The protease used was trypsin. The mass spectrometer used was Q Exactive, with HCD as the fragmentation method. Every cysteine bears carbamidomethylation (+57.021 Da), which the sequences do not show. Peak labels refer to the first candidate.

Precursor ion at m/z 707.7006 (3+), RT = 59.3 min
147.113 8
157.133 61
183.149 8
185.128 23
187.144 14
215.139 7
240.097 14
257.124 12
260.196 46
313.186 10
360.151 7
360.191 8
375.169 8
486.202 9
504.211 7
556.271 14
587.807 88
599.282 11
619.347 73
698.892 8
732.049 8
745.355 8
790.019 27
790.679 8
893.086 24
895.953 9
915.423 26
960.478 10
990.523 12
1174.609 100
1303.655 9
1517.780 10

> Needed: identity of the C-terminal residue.
The residue is lysine (K).

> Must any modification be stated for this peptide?
Yes, record a diglycine remnant of ubiquitin on K12.

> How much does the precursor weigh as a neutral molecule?
The neutral mass is 2120.080 Da, from (m/z − 1.00728) × 3.

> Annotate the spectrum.
y1 at 147.113 | a2 at 157.133 | b2 at 185.128 | int TL-CO at 187.144 | int TL at 215.139 | int QQ at 257.124 | y2 at 260.196 | b3 at 313.186 | int PSEK[GG] at 556.271 | y9++ at 587.807 | y5 at 619.347 | y14-H2O++ at 895.953 | y15-NH3++ at 960.478 | y7 at 990.523 | y9 at 1174.609 | y10 at 1303.655 | y12 at 1517.780

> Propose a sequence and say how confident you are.
1) ALQQYTLEPSEK[GG]PFDLK (99%)

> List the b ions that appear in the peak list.
b2 and b3.